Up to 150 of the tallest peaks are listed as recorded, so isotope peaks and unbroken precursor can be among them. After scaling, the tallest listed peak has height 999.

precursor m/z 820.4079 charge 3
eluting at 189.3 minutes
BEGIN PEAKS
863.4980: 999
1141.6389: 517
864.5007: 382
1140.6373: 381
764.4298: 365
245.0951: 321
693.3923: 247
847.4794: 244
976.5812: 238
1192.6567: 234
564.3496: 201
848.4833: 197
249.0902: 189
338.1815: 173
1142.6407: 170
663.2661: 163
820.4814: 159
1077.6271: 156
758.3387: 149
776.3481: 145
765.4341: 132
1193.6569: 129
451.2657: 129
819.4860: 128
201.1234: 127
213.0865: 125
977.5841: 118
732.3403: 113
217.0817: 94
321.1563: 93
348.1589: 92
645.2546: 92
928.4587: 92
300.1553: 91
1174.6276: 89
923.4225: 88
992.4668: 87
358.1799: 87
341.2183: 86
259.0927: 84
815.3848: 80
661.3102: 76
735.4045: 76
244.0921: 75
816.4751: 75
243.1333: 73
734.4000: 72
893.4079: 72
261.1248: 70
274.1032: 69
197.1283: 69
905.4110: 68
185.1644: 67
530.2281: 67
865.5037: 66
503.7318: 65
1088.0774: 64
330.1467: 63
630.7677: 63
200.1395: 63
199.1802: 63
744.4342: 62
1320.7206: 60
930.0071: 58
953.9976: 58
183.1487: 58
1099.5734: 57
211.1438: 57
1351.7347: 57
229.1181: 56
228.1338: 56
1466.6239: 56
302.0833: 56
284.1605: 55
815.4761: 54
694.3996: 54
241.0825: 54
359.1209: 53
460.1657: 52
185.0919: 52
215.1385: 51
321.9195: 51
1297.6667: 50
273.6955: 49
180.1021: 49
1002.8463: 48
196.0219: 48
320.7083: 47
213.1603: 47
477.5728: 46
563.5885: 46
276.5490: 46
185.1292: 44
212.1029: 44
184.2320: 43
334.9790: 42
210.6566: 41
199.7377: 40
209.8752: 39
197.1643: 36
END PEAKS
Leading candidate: M[Oxidation]TVEADIFTDGADTIVAELLYR [0.99]
Molecular formula: C108H171N25O38S | Monoisotopic mass: 2458.1938 Da | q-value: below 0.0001 | Protein: Alpha-1,4-glucan:maltose-1-phosphate maltosyltransferase (glgE, Q8KAR6) | Position in protein: 47-68 | Residues whose order the peaks leave open: M1-T2, E4-D6, T9-D10, G11-A12, Y21-R22
Ion assignments:
* 863.4980 = y7+
* 864.5007 = y7+ iso1
* 764.4298 = y6+
* 693.3923 = y5+
* 976.5812 = y8+
* 1192.6567 = y10+
* 564.3496 = y4+
* 249.0902 = b2+
* 338.1815 = y2+
* 663.2661 = b6+
* 1077.6271 = y9+
* 758.3387 = b7-H2O+
* 776.3481 = b7+
* 765.4341 = y6+ iso1
* 1193.6569 = y10+ iso1
* 451.2657 = y3+
* 201.1234 = internal TV
* 977.5841 = y8+ iso1
* 217.0817 = internal TD
* 321.1563 = y2-NH3+
* 348.1589 = b3+
* 645.2546 = b6-H2O+
* 300.1553 = internal VEA
* 923.4225 = b8+
* 244.0921 = internal DGA
* 243.1333 = internal EL
* 274.1032 = internal TDG
* 197.1283 = internal TI-H2O
* 905.4110 = b8-H2O+
* 185.1644 = internal IV-CO
* 530.2281 = b5-H2O+
* 865.5037 = y7+ iso2
* 330.1467 = b3-H2O+
* 1320.7206 = y12+
* 229.1181 = internal VE
* 284.1605 = b3-CH4SO+
* 694.3996 = y5+ iso1
* 359.1209 = internal DGAD
* 185.0919 = b2-CH4SO+
* 215.1385 = internal TI
* 213.1603 = internal IV
Probably co-isolated: RVSPFFIPM[Oxidation]LIPDIAAGQISIR (3+), giving b6+ 734.4000, y7+ 744.4342, y8+ 815.4761, b7+ 847.4794, y11+ 1140.6373

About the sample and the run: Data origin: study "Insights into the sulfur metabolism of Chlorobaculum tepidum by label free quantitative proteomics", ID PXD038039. Species sampled: Chlorobaculum tepidum TLS. Proteins were proteolysed with trypsin. For these spectra the fragmentation method was HCD.